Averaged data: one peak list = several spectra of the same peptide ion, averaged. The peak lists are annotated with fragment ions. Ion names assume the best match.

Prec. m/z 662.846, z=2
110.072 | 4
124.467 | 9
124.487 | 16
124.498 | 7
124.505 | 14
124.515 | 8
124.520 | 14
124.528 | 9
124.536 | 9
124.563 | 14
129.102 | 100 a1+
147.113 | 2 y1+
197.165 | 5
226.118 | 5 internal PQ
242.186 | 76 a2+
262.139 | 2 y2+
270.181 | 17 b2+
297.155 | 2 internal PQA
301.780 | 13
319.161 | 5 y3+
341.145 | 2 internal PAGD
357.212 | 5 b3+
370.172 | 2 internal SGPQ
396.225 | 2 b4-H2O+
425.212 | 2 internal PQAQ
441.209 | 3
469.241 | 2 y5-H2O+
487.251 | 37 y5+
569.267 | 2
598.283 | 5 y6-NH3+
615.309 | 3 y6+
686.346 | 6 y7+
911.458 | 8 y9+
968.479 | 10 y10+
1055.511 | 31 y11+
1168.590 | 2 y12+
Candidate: (+57.02)-VLSGPQAQPAGDK
Conf.: very high
Mods: carbamidomethylation on the N-terminus
Molecular formula: C56H93N17O20
Theoretical neutral mass: 1323.6783 Da
Explained intensity: 72%
From protein: 6-phosphogluconate dehydrogenase, decarboxylating (gnd, P00350)
Position in protein: 302-314
Organism: Escherichia coli
Residues the ladder does not order: P5-Q6, P9-A10

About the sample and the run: Origin (species): Escherichia coli. Fragmentation was carried out by HCD.